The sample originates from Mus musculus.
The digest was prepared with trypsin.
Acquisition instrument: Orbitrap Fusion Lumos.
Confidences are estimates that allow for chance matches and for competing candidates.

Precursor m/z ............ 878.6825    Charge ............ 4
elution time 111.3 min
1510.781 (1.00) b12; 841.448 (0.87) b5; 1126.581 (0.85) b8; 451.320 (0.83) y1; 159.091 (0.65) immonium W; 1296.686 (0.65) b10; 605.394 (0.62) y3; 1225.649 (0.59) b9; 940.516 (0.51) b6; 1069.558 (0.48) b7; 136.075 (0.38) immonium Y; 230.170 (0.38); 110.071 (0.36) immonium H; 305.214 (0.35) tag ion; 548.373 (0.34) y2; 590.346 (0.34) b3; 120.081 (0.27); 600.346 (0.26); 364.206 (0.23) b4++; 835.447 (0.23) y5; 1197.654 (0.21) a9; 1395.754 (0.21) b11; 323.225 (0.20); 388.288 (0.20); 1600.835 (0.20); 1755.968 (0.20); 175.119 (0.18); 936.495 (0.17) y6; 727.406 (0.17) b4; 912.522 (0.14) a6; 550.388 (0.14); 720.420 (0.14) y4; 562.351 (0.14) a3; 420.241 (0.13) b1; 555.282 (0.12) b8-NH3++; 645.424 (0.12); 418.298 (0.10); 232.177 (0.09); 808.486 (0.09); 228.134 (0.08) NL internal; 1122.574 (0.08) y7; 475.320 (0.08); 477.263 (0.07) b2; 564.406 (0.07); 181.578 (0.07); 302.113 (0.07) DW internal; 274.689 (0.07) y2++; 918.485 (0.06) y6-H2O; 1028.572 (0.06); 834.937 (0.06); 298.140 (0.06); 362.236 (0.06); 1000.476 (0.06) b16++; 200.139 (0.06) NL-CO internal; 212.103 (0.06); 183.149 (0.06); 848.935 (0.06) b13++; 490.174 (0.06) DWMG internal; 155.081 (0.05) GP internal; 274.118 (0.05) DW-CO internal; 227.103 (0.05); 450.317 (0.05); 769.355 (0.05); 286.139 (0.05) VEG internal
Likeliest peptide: [+304.2071]-DGIHNVEGVAVDWMGDNLYWTDDGPK[+304.2071] (prob. 0.99)
Molecular formula: C144[13C]14H233N35[15N]4O49S
Monoisotopic mass: 3510.7011 Da
Mass error: -0.1 ppm
Explained intensity: 78%
Cleavages seen: 21 of 25
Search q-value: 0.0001
Observed mass: 3510.701 Da
Residues whose order the peaks leave open: M14-D16, N17-Y19